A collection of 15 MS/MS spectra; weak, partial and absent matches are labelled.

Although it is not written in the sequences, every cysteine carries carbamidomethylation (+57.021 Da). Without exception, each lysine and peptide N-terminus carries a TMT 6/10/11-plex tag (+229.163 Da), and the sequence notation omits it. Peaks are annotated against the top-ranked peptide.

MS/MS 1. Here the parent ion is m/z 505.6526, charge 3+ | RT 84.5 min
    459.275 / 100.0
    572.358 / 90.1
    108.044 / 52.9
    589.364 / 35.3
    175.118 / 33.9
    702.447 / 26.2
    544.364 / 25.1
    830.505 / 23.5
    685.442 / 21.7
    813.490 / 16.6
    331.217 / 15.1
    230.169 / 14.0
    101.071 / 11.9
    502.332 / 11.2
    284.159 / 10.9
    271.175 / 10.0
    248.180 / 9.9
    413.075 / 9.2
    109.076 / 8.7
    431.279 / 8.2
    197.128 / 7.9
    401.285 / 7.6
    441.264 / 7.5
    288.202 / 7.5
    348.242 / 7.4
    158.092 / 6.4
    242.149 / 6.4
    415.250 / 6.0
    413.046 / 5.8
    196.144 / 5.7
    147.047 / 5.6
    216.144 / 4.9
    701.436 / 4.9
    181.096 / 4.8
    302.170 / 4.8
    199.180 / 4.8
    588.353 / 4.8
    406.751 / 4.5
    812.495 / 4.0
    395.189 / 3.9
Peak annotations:
| m/z | ion |
|---|---|
| 175.12 | y1 +R |
| 288.20 | y2 +L |
| 401.29 | y3 +L |
| 502.33 | y4 +T |
| 589.36 | y5 +S |
| 702.45 | y6 +L |
| 830.51 | y7 +Q |
| 331.22 | b1 +T |
| 459.28 | b2 +Q |
| 572.36 | b3 +L |
| 685.44 | b4 +I |
| 158.09 | y1-NH3 |
| 271.18 | y2-NH3 |
| 812.50 | y7-H2O |
| 406.75 | y7-H2O++ |
| 441.26 | b2-H2O |
| 431.28 | a2 |
| 544.36 | a3 |
| 242.15 | int(QL) |
| 284.16 | int(LST-H2O) |
| 302.17 | int(LST) |
| 415.25 | int(LSTL) |
| 101.07 | Imm-Q |
| 230.17 | tag ion |
Top hit: TQLIQLSTLLR (confident)
Precursor mass error: -2.3 ppm | Share of listed intensity explained: 76% | Protein match: TBC1 domain family member 15 (Tbc1d15, Q9CXF4) | Residues: 480-490 | Precursor neutral mass: 1513.936 Da

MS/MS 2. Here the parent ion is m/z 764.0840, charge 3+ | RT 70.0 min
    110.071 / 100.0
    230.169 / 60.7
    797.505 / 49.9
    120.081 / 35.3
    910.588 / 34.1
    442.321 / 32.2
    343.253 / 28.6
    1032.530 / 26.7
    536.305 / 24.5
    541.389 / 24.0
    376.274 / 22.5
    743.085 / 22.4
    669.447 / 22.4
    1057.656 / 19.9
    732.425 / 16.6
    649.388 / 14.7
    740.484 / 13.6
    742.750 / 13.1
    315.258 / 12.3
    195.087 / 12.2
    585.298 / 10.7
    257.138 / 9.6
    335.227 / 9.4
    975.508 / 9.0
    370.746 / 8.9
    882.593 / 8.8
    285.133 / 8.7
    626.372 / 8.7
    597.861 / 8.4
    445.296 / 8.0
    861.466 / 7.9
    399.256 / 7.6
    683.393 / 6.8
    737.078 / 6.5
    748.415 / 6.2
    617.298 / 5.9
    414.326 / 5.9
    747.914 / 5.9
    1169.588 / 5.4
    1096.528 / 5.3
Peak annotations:
| m/z | ion |
|---|---|
| 376.27 | y1 +K |
| 536.31 | y2 +C |
| 649.39 | y3 +L |
| 1096.53 | y7 |
| 617.30 | y8++ +H |
| 343.25 | b1 +L |
| 442.32 | b2 +V |
| 541.39 | b3 +V |
| 669.45 | b4 +Q |
| 740.48 | b5 +A |
| 797.51 | b6 +G |
| 910.59 | b7 +L |
| 1057.66 | b8 +F |
| 597.86 | b9++ +H |
| 626.37 | b10++ +G |
| 683.39 | b11++ +N |
| 747.91 | b12++ +E |
| 732.43 | y4-CH4SO |
| 861.47 | y5-CH4SO |
| 975.51 | y6-CH4SO |
| 1032.53 | y7-CH4SO |
| 1169.59 | y8-CH4SO |
| 585.30 | y8-CH4SO++ |
| 315.26 | a1 |
| 414.33 | a2 |
| 882.59 | a7 |
| 742.75 | precursor-CH4SO+++ |
| 195.09 | int(HG) |
| 257.14 | int(FH-CO) |
| 285.13 | int(FH) |
| 110.07 | Imm-H |
| 120.08 | Imm-F |
| 230.17 | tag ion |
| 743.09 | precursor-CH4SO+++ iso1 |
| 748.42 | b12++ iso1 |
Top hit: LVVQAGLFHGNEM[Oxidation]LCK (confident)
Precursor mass error: -3.4 ppm | Share of listed intensity explained: 95% | Precursor neutral mass: 2289.230 Da

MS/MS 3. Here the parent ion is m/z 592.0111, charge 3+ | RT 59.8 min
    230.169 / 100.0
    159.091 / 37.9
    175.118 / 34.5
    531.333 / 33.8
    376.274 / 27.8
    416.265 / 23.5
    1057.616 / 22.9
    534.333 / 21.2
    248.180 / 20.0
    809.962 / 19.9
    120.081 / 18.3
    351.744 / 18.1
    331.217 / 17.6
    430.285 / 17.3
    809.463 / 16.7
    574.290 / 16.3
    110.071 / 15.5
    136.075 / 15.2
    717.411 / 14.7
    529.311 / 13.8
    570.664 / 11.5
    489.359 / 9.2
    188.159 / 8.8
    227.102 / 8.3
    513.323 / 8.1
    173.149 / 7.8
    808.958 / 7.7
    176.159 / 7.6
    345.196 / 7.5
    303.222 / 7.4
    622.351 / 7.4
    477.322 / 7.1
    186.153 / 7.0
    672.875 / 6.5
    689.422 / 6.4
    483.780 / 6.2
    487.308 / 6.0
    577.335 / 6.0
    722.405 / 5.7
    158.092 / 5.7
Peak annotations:
| m/z | ion |
|---|---|
| 175.12 | y1 +R |
| 351.74 | y4++ +GKL |
| 416.27 | y5++ +E |
| 1057.62 | y7 +PE |
| 529.31 | y7++ |
| 622.35 | y8++ +W |
| 672.88 | y9++ +T |
| 722.41 | y10++ +V |
| 331.22 | b1 +T |
| 430.29 | b2 +V |
| 531.33 | b3 +T |
| 717.41 | b4 +W |
| 158.09 | y1-NH3 |
| 513.32 | b3-H2O |
| 303.22 | a1 |
| 227.10 | int(PE) |
| 159.09 | Imm-W |
| 230.17 | tag ion |
Top hit: TVTWPEEGKLR (confident)
Precursor mass error: -4.3 ppm | Share of listed intensity explained: 59% | Protein match: Serine/threonine-protein phosphatase 1 regulatory subunit 10 (Ppp1r10, Q80W00) | Residues: 398-408 | Precursor neutral mass: 1773.011 Da

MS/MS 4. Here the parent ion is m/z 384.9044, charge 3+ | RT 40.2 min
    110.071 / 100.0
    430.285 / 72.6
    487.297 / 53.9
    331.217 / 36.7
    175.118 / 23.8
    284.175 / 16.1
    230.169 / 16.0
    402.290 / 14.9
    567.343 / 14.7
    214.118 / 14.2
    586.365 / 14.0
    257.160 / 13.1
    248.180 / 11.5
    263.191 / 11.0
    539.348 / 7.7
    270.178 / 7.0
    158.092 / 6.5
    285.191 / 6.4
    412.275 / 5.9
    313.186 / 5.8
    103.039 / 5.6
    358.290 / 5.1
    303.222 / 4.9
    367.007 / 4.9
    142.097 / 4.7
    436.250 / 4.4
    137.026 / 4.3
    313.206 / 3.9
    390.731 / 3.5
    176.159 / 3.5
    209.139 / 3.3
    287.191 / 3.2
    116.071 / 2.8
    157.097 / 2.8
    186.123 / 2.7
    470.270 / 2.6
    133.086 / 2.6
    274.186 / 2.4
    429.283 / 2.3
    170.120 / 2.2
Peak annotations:
| m/z | ion |
|---|---|
| 175.12 | y1 +R |
| 274.19 | y2 +V |
| 487.30 | y5 +GGV |
| 586.37 | y6 +V |
| 331.22 | b1 +T |
| 430.29 | b2 +V |
| 567.34 | b3 +H |
| 284.18 | b3++ |
| 390.73 | b6++ +VGG |
| 158.09 | y1-NH3 |
| 257.16 | y2-NH3 |
| 470.27 | y5-NH3 |
| 412.28 | b2-H2O |
| 303.22 | a1 |
| 402.29 | a2 |
| 539.35 | a3 |
| 157.10 | int(VG) |
| 214.12 | int(VGG) |
| 313.19 | int(VGGV) |
| 110.07 | Imm-H |
| 230.17 | tag ion |
Top hit: TVHVGGVVR (confident)
Precursor mass error: -5.6 ppm | Share of listed intensity explained: 82% | Protein match: Ribosome biogenesis protein BOP1 (Bop1, P97452) | Residues: 436-444 | Precursor neutral mass: 1151.691 Da

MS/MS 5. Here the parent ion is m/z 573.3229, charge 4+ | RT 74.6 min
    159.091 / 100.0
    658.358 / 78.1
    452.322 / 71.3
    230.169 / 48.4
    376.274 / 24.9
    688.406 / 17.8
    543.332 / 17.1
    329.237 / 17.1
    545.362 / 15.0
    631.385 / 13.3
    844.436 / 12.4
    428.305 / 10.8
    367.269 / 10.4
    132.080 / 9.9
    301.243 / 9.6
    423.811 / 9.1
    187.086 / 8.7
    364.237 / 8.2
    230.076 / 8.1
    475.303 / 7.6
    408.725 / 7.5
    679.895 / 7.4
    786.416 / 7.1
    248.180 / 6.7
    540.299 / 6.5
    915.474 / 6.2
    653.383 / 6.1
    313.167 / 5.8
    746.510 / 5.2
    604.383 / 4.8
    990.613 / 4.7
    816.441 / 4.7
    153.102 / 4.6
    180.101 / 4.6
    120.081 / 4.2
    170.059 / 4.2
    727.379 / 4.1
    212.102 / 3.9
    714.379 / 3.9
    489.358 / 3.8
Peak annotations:
| m/z | ion |
|---|---|
| 376.27 | y1 +K |
| 367.27 | y2++ +K |
| 423.81 | y3++ +L |
| 452.32 | y4++ +G |
| 545.36 | y5++ +W |
| 631.39 | y7++ +DG |
| 688.41 | y8++ +N |
| 329.24 | b1 +V |
| 428.31 | b2 +V |
| 543.33 | b3 +D |
| 658.36 | b4 +D |
| 844.44 | b5 +W |
| 915.47 | b6 +A |
| 679.90 | y8-NH3++ |
| 301.24 | a1 |
| 816.44 | a5 |
| 230.08 | int(ND) |
| 159.09 | Imm-W |
| 230.17 | tag ion |
Top hit: VVDDWANDGWGLKK (confident)
Precursor mass error: -4.4 ppm | Share of listed intensity explained: 80% | Protein match: Calnexin (Canx, P35564) | Residues: 447-460 | Precursor neutral mass: 2289.262 Da

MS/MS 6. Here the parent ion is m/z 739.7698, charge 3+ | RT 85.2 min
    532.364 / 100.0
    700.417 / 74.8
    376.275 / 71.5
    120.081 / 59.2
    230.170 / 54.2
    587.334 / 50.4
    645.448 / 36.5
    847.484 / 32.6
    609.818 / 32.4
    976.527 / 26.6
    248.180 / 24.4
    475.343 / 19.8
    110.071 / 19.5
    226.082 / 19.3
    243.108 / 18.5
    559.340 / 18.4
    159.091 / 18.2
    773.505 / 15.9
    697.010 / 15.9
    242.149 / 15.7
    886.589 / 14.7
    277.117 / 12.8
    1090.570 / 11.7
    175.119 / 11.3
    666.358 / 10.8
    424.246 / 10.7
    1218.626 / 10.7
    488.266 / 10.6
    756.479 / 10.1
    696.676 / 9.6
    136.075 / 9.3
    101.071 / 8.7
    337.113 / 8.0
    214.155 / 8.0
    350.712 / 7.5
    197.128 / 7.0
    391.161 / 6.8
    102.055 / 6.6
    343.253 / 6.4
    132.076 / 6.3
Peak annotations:
| m/z | ion |
|---|---|
| 376.28 | y1 +K |
| 475.34 | y2 +V |
| 532.36 | y3 +G |
| 645.45 | y4 +I |
| 773.51 | y5 +Q |
| 886.59 | y6 +L |
| 488.27 | b3 +NSG |
| 587.33 | b4 +V |
| 700.42 | b5 +L |
| 847.48 | b6 +F |
| 976.53 | b7 +E |
| 1090.57 | b8 +N |
| 1218.63 | b9 +Q |
| 756.48 | y5-NH3 |
| 559.34 | a4 |
| 214.16 | int(QL-CO) |
| 242.15 | int(QL) |
| 243.11 | int(NQ) |
| 277.12 | int(FE) |
| 391.16 | int(FEN) |
| 101.07 | Imm-Q |
| 102.06 | Imm-E |
| 120.08 | Imm-F |
| 230.17 | tag ion |
Top hit: NSGVLFENQLLQIGVK (confident)
Precursor mass error: -2.6 ppm | Share of listed intensity explained: 76% | Protein match: AP-2 complex subunit alpha-1 (Ap2a1, P17426) | Residues: 751-766 | Precursor neutral mass: 2216.288 Da

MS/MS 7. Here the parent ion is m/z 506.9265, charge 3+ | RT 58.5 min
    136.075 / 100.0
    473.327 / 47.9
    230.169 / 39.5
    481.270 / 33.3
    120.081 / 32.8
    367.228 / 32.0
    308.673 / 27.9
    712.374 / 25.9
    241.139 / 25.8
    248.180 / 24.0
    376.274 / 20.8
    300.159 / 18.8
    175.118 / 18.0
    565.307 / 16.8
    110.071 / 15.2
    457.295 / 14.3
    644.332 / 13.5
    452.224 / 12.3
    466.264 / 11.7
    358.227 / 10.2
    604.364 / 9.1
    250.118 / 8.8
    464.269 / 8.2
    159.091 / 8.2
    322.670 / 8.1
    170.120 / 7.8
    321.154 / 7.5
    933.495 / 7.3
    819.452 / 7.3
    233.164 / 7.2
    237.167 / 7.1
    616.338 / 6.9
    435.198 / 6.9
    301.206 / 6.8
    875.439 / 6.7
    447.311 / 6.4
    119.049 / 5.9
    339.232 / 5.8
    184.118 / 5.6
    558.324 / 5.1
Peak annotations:
| m/z | ion |
|---|---|
| 175.12 | y1 +R |
| 452.22 | y3 +NY |
| 565.31 | y4 +I |
| 712.37 | y5 +F |
| 875.44 | y6 +Y |
| 367.23 | b1 +H |
| 184.12 | b1++ |
| 481.27 | b2 +N |
| 241.14 | b2++ |
| 644.33 | b3 +Y |
| 322.67 | b3++ |
| 321.15 | y2-NH3 |
| 435.20 | y3-NH3 |
| 339.23 | a1 |
| 616.34 | a3 |
| 110.07 | Imm-H |
| 120.08 | Imm-F |
| 136.08 | Imm-Y |
| 230.17 | tag ion |
Top hit: HNYYFINYR (confident)
Precursor mass error: -2.7 ppm | Share of listed intensity explained: 60% | Precursor neutral mass: 1517.758 Da

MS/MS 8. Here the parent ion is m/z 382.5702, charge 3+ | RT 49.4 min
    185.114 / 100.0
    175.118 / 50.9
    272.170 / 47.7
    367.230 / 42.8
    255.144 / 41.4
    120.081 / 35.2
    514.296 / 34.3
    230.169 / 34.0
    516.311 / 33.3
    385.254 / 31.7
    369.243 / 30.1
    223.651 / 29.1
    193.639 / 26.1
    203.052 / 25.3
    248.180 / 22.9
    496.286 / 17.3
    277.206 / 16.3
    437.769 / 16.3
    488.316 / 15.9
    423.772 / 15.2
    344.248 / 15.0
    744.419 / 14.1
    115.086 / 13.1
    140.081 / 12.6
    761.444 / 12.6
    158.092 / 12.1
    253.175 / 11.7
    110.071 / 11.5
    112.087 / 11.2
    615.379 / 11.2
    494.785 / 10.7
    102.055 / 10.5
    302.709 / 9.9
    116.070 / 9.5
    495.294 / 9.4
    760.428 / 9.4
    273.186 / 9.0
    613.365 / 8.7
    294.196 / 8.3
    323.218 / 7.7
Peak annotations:
| m/z | ion |
|---|---|
| 175.12 | y1 +R |
| 272.17 | y2 +P |
| 385.25 | y3 +I |
| 514.30 | y4 +E |
| 613.37 | y5 +V |
| 760.43 | y6 +F |
| 193.64 | b1++ +R |
| 761.44 | b4 +FVE |
| 437.77 | b5++ +I |
| 158.09 | y1-NH3 |
| 255.14 | y2-NH3 |
| 496.29 | y4-H2O |
| 516.31 | b2-NH3 |
| 615.38 | b3-NH3 |
| 744.42 | b4-NH3 |
| 102.06 | Imm-E |
| 112.09 | Imm-R-NH3 |
| 120.08 | Imm-F |
| 230.17 | tag ion |
Top hit: RFVEIPR (confident)
Precursor mass error: -2.8 ppm | Share of listed intensity explained: 52% | Protein match: TAF6-like RNA polymerase II p300/CBP-associated factor-associated factor 65 kDa subunit 6L (Taf6l, Q8R2K4) | Residues: 8-14 | Precursor neutral mass: 1144.689 Da

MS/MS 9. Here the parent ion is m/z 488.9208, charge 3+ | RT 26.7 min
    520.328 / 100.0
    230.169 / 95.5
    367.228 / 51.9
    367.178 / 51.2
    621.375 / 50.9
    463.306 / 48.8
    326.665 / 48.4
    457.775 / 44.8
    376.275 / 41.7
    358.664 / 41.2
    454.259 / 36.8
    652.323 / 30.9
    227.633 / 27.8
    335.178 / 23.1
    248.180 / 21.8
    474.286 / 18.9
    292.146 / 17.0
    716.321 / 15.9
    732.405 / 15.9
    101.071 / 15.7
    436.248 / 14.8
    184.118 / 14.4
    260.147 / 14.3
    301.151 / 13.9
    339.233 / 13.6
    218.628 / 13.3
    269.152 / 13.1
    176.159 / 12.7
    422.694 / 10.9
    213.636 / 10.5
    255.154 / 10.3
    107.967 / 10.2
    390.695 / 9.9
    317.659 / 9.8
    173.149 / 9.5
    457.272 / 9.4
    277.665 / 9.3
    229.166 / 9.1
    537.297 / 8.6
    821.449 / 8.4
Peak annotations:
| m/z | ion |
|---|---|
| 376.28 | y1 +K |
| 463.31 | y2 +S |
| 520.33 | y3 +G |
| 621.38 | y4 +T |
| 367.23 | b1 +H |
| 184.12 | b1++ |
| 454.26 | b2 +S |
| 227.63 | b2++ |
| 301.15 | b3++ +M[Oxidation] |
| 716.32 | b4 +D |
| 358.66 | b4++ |
| 422.69 | b5++ +Q |
| 732.41 | y5-NH3 |
| 436.25 | b2-H2O |
| 218.63 | b2-H2O++ |
| 537.30 | b3-CH4SO |
| 292.15 | b3-H2O++ |
| 652.32 | b4-CH4SO |
| 339.23 | a1 |
| 101.07 | Imm-Q |
| 230.17 | tag ion |
Top hit: HSM[Oxidation]DQTGSK (confident)
Precursor mass error: -2.6 ppm | Share of listed intensity explained: 66% | Protein match: Cytoskeleton-associated protein 5 (Ckap5, A2AGT5) | Residues: 1800-1808 | Precursor neutral mass: 1463.741 Da

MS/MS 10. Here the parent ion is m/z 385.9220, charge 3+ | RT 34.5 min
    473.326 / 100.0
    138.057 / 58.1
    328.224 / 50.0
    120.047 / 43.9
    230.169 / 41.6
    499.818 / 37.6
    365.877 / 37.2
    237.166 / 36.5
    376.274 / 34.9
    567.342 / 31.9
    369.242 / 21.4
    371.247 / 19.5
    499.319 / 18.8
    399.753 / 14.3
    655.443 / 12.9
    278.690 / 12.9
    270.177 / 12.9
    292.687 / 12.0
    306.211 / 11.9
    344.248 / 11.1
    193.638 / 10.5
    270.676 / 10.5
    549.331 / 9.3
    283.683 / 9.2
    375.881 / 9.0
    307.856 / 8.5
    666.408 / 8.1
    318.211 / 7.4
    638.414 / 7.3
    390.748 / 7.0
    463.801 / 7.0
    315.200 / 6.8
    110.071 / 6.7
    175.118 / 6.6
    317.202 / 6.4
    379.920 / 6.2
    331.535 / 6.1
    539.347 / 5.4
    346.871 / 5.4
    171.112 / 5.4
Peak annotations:
| m/z | ion |
|---|---|
| 376.27 | y1 +K |
| 473.33 | y2 +P |
| 237.17 | y2++ |
| 379.92 | precursor-H2O+++ |
| 230.17 | tag ion |
Top hit: GSIPVPK (doubtful)
Precursor neutral mass: 1154.744 Da

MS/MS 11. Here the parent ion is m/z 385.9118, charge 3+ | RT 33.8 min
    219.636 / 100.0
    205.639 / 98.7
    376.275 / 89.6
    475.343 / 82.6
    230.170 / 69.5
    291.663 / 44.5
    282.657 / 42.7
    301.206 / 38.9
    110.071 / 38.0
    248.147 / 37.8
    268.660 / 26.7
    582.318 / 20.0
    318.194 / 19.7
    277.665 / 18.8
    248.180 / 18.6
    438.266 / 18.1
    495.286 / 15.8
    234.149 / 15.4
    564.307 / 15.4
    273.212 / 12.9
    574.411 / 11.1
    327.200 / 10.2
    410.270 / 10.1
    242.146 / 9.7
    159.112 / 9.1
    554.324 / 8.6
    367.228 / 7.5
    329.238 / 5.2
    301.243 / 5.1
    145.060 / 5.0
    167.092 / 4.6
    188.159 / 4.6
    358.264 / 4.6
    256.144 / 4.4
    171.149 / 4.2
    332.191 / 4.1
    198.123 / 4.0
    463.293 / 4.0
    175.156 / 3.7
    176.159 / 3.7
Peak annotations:
| m/z | ion |
|---|---|
| 376.28 | y1 +K |
| 475.34 | y2 +V |
| 574.41 | y3 +V |
| 301.21 | b1 +A |
| 438.27 | b2 +H |
| 219.64 | b2++ |
| 495.29 | b3 +G |
| 248.15 | b3++ |
| 582.32 | b4 +S |
| 291.66 | b4++ |
| 358.26 | y1-H2O |
| 564.31 | b4-H2O |
| 282.66 | b4-H2O++ |
| 332.19 | b5-H2O++ |
| 273.21 | a1 |
| 410.27 | a2 |
| 554.32 | a4 |
| 145.06 | int(GS) |
| 110.07 | Imm-H |
| 230.17 | tag ion |
Top hit: AHGSVVK (confident)
Precursor mass error: -3.6 ppm | Share of listed intensity explained: 71% | Protein match: Cytochrome c oxidase subunit 4 isoform 1, mitochondrial (Cox4i1, P19783) | Residues: 23-29 | Precursor neutral mass: 1154.714 Da

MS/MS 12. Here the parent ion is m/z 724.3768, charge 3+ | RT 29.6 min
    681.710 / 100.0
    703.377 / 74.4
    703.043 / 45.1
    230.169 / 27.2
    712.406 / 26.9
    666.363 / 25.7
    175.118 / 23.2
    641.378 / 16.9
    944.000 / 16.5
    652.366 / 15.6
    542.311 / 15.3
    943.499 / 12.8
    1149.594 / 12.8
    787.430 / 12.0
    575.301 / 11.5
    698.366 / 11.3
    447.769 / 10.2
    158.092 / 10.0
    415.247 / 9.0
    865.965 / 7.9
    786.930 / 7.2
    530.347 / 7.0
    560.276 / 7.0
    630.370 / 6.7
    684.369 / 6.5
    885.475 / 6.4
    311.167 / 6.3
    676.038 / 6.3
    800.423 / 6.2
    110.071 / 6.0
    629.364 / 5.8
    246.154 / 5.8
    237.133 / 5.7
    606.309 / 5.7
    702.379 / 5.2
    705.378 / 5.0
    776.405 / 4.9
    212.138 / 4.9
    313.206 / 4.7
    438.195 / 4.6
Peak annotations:
| m/z | ion |
|---|---|
| 175.12 | y1 +R |
| 629.36 | y6 |
| 776.41 | y7 +M[Oxidation] |
| 606.31 | b4 |
| 705.38 | b5 +V |
| 698.37 | b11++ |
| 158.09 | y1-NH3 |
| 712.41 | y7-CH4SO |
| 1149.59 | y11-CH4SO |
| 542.31 | b4-CH4SO |
| 641.38 | b5-CH4SO |
| 703.04 | precursor-CH4SO+++ |
| 230.17 | tag ion |
| 703.38 | precursor-CH4SO+++ iso1 |
Top hit: M[Oxidation]GTAVPRPPQDM[Oxidation]GQLGVR (fairly confident)
Precursor mass error: -4.8 ppm | Share of listed intensity explained: 47% | Protein match: Splicing factor 3B subunit 2 (Sf3b2, Q3UJB0) | Residues: 182-199 | Precursor neutral mass: 2170.109 Da

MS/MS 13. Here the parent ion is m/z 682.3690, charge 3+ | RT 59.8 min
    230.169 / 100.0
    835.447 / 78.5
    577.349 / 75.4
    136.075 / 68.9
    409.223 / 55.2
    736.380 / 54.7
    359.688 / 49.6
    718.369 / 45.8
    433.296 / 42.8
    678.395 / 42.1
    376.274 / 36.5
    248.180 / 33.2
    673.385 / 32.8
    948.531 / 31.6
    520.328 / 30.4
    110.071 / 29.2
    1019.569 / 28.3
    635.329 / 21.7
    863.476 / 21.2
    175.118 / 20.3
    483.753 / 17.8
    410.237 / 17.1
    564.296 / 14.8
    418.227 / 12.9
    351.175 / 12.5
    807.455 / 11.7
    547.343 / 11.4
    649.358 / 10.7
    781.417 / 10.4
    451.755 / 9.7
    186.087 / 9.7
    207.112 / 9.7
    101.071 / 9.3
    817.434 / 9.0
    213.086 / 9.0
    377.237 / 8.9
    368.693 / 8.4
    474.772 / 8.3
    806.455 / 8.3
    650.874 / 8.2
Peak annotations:
| m/z | ion |
|---|---|
| 376.27 | y1 +K |
| 433.30 | y2 +G |
| 520.33 | y3 +S |
| 577.35 | y4 +G |
| 678.40 | y5 +T |
| 806.46 | y6 +Q |
| 863.48 | y7 +G |
| 564.30 | b3 +GYN |
| 635.33 | b4 +A |
| 736.38 | b5 +T |
| 835.45 | b6 +V |
| 948.53 | b7 +L |
| 1019.57 | b8 +A |
| 718.37 | b5-H2O |
| 817.43 | b6-H2O |
| 807.46 | a6 |
| 186.09 | int(NA) |
| 101.07 | Imm-Q |
| 136.08 | Imm-Y |
| 230.17 | tag ion |
Top hit: GYNATVLAYGQTGSGK (confident)
Precursor mass error: -7.0 ppm | Share of listed intensity explained: 66% | Precursor neutral mass: 2044.085 Da

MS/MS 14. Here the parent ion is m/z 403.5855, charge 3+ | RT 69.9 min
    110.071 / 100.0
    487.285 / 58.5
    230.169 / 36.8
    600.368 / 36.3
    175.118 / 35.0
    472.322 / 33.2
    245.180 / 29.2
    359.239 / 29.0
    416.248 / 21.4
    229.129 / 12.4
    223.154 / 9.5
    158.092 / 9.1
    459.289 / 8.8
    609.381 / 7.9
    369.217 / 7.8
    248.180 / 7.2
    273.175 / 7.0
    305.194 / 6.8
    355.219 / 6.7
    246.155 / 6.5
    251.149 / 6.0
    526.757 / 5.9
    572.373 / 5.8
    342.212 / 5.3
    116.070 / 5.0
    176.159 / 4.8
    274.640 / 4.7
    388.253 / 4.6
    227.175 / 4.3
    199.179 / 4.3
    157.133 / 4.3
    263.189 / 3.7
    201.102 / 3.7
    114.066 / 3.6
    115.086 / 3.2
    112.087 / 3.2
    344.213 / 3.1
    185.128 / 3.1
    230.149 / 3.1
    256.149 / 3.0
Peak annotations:
| m/z | ion |
|---|---|
| 175.12 | y1 +R |
| 246.16 | y2 +A |
| 359.24 | y3 +L |
| 472.32 | y4 +I |
| 609.38 | y5 +H |
| 305.19 | y5++ |
| 416.25 | b1 +W |
| 487.29 | b2 +A |
| 600.37 | b3 +L |
| 369.22 | b4++ +H |
| 158.09 | y1-NH3 |
| 229.13 | y2-NH3 |
| 342.21 | y3-NH3 |
| 388.25 | a1 |
| 459.29 | a2 |
| 572.37 | a3 |
| 157.13 | int(AL-CO) |
| 185.13 | int(AL) |
| 199.18 | int(IL-CO) |
| 223.15 | int(LH-CO) |
| 227.18 | int(IL) |
| 251.15 | int(LH) |
| 110.07 | Imm-H |
| 112.09 | Imm-R-NH3 |
| 230.17 | tag ion |
Top hit: WALHILAR (confident)
Precursor mass error: -3.8 ppm | Share of listed intensity explained: 83% | Protein match: Importin-7 (Ipo7, Q9EPL8) | Residues: 263-270 | Precursor neutral mass: 1207.735 Da

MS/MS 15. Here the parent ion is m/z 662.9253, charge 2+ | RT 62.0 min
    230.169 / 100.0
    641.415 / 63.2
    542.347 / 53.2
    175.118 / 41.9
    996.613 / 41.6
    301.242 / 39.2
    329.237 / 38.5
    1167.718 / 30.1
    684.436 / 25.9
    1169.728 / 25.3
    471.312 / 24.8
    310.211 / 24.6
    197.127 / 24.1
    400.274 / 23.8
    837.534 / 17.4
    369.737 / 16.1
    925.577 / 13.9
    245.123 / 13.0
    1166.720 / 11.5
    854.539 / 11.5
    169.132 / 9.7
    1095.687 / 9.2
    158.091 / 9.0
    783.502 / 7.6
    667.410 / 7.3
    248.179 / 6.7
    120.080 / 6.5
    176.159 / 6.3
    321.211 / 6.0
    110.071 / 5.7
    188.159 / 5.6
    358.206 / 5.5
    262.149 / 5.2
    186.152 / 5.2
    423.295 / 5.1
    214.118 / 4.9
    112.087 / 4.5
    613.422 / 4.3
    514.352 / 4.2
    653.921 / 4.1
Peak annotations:
| m/z | ion |
|---|---|
| 175.12 | y1 +R |
| 262.15 | y2 +S |
| 684.44 | y6 |
| 783.50 | y7 +V |
| 854.54 | y8 +A |
| 925.58 | y9 +A |
| 996.61 | y10 +A |
| 329.24 | b1 +V |
| 400.27 | b2 +A |
| 471.31 | b3 +A |
| 542.35 | b4 +A |
| 641.42 | b5 +V |
| 837.53 | b7 +PV |
| 158.09 | y1-NH3 |
| 245.12 | y2-NH3 |
| 358.21 | y3-NH3 |
| 667.41 | y6-NH3 |
| 301.24 | a1 |
| 514.35 | a4 |
| 613.42 | a5 |
| 653.92 | precursor-H2O++ |
| 169.13 | int(VP-CO) |
| 197.13 | int(VP) |
| 214.12 | int(AAA) |
| 310.21 | int(PVI) |
| 423.30 | int(PVII) |
| 112.09 | Imm-R-NH3 |
| 230.17 | tag ion |
Top hit: VAAAVPVIISR (confident)
Precursor mass error: -6.1 ppm | Share of listed intensity explained: 82% | Protein match: Dr1-associated corepressor (Drap1, Q9D6N5) | Residues: 30-40 | Precursor neutral mass: 1323.836 Da

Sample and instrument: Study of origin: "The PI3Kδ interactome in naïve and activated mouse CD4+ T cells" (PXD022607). organism=Mus musculus. Conditions of this sample: material: CD4+ T cell blasts; extract: streptavidin affinity purification; mixed: p110δ-AviTag vs control pull-down, unstimulated vs TCR-stimulated. The protease used was trypsin. Instrument: Q Exactive Plus; fragmentation: HCD.